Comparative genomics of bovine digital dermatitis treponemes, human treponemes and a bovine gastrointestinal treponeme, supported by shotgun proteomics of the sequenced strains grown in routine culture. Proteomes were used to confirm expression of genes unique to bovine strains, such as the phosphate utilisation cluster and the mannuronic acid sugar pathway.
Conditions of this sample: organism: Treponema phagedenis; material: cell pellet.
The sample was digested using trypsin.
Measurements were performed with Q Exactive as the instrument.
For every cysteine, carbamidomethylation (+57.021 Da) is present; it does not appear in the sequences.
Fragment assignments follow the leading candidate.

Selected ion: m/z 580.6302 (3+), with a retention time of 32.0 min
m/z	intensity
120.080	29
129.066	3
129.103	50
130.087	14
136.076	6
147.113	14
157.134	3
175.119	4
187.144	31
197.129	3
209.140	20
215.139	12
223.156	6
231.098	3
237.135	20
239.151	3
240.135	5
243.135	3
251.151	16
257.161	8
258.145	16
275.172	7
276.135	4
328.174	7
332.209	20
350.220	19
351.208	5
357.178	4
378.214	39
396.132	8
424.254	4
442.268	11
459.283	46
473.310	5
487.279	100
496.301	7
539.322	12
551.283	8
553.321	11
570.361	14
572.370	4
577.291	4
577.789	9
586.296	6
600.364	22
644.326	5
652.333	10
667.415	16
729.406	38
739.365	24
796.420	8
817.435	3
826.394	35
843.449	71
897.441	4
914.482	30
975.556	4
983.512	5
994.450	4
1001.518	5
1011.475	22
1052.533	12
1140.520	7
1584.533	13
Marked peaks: 120.080 imm. F | 129.103 y1-H2O | 130.087 y1-NH3 | 147.113 y1 | 209.140 a2 | 215.139 int. LE-CO | 223.156 int. LH-CO | 231.098 int. TE | 237.135 b2 | 243.135 int. LE | 251.151 int. LH | 257.161 y2-H2O | 258.145 y2-NH3 | 275.172 y2 | 276.135 int. FQ | 332.209 b3-H2O | 350.220 b3 | 357.178 int. LEN | 459.283 a4 | 487.279 b4 | 551.283 y4 | 572.370 a5 | 586.296 b11-H2O^2 | 600.364 b5 | 652.333 y5 | 729.406 b6 | 739.365 y6 | 826.394 y7 | 843.449 b7 | 897.441 y8 | 914.482 b8 | 983.512 b9-H2O | 994.450 y9-NH3 | 1001.518 b9 | 1011.475 y9 | 1140.520 y10
ID: HVLHLENASSTEFQK
Match probability: 99%
PTMs: none | Calculated mass: 1738.8638 Da | Precursor mass error: +2.8 ppm | Intensity explained: 74% | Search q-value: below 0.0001 | Protein: CTP synthase (pyrG, A0A0B7GX09) | Residues: 396-410 | Measured neutral mass: 1738.869 Da